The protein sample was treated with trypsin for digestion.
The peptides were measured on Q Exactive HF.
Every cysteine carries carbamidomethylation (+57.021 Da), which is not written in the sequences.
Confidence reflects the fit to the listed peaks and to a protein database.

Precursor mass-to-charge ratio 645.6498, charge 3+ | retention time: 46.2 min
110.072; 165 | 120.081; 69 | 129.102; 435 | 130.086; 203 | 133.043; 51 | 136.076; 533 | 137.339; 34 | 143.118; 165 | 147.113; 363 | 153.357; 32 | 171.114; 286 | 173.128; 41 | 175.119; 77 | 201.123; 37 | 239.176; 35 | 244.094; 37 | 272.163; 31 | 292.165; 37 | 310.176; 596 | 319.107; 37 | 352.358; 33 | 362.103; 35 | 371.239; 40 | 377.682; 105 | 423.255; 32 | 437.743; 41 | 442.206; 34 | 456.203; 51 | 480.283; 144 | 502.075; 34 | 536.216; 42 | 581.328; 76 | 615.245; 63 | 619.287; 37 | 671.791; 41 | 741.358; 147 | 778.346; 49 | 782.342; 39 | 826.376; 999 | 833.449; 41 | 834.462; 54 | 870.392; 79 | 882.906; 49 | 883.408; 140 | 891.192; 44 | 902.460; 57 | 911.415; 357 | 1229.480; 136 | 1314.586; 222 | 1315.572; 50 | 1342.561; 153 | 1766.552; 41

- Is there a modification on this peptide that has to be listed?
  No reportable modification.

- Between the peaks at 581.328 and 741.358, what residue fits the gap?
  Spacing 160.030 -> cysteine (C) with carbamidomethylation, residue mass 160.031.

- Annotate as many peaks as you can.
  147.113: y1
310.176: y2
423.255: y3
480.283: y4
581.328: y5
741.358: y6
870.392: y7
826.376: y13^2+
882.906: y14^2+
911.415: y15^2+
171.114: b2
902.460: b8
129.102: y1-18
130.086: y1-17
292.165: y2-18
143.118: a2
319.107: int. CTG
782.342: int. PSRDYY
133.043: immonium C(cam)
136.076: immonium Y

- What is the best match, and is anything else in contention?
  LGLPSRDYYECTGIYK [confident]